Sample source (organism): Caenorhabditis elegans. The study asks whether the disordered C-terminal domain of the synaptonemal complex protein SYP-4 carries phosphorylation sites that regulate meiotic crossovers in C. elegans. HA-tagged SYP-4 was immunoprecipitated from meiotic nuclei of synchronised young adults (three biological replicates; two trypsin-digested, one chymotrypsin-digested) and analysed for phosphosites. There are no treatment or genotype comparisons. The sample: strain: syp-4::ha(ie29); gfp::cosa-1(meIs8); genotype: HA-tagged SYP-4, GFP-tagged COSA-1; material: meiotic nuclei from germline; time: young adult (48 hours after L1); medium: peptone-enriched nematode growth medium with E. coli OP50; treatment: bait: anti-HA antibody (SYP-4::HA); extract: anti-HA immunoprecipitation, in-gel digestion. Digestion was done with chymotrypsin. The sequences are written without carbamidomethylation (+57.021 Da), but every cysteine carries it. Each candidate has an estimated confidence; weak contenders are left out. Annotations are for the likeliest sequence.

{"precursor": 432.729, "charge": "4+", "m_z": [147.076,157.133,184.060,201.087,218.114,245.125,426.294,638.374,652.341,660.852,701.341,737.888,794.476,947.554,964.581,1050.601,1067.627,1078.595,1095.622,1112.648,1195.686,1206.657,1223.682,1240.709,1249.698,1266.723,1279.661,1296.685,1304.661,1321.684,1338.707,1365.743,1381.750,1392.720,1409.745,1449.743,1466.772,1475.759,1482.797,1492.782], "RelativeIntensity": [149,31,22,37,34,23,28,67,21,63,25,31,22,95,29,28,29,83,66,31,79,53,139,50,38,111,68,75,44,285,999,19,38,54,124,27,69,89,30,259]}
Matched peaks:
* 147.08 = y1 +Q
* 218.11 = y2 +A
* 426.29 = b3 +RLR
* 638.37 = b5 +PD
* 794.48 = b6 +R
* 964.58 = b8 +VA
* 1095.62 = b9 +M
* 1223.68 = b10 +Q
* 1338.71 = b11 +D
* 1409.75 = b12 +A
* 201.09 = y2-NH3
* 947.55 = b8-NH3
* 1078.60 = b9-NH3
* 1206.66 = b10-NH3
* 1321.68 = b11-NH3
* 660.85 = b11-H2O++
* 1392.72 = b12-NH3
* 1492.78 = b13-H2O
* 1067.63 = a9
* 1195.69 = a10
* 1381.75 = a12
ID: RLRPDRVAMQDATAQ (99%)
Mods: none
Calculated monoisotopic mass: 1726.8897 Da
Share of listed intensity explained: 77%
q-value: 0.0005
Source protein: Probable aconitate hydratase, mitochondrial (aco-2, P34455)
Specificity: one end was not made by the enzyme
Residues the ladder does not order: R1-R3, P4-D5, V7-A8